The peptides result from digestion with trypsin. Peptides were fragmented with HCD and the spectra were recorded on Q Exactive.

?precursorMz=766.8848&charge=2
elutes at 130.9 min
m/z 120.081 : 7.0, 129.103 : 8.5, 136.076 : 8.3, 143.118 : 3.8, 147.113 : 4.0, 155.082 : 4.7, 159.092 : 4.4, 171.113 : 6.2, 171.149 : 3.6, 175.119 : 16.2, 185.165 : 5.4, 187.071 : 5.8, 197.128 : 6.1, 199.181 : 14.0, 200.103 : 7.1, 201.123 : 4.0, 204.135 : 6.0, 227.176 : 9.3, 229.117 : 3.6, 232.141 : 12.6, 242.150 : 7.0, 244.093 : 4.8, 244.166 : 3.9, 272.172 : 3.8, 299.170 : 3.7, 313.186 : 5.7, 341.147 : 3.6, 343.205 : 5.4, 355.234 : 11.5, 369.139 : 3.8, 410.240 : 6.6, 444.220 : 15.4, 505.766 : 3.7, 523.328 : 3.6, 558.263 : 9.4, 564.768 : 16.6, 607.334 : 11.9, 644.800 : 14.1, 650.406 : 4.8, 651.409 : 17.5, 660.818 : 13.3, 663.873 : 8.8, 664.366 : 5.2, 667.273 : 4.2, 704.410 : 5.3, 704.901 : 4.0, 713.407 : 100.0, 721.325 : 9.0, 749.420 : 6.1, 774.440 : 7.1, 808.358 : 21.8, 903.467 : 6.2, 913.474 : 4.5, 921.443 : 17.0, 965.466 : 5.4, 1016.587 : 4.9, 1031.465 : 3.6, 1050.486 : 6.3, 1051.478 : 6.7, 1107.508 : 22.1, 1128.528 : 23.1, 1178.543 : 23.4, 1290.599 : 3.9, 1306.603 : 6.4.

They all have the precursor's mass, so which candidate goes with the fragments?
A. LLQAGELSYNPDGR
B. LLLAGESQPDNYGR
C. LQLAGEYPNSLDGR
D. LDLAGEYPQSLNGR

A

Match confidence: 0.90
Fragment ions: 136.076 = immonium Y, 175.119 = y1, 199.181 = a2, 227.176 = b2, 232.141 = y2, 313.186 = int. LQA, 355.234 = b3, 444.220 = y4, 558.263 = y5, 644.800 = y12-H2O(2+), 721.325 = y6, 808.358 = y7, 921.443 = y8, 1050.486 = y9, 1107.508 = y10, 1178.543 = y11, 1306.603 = y12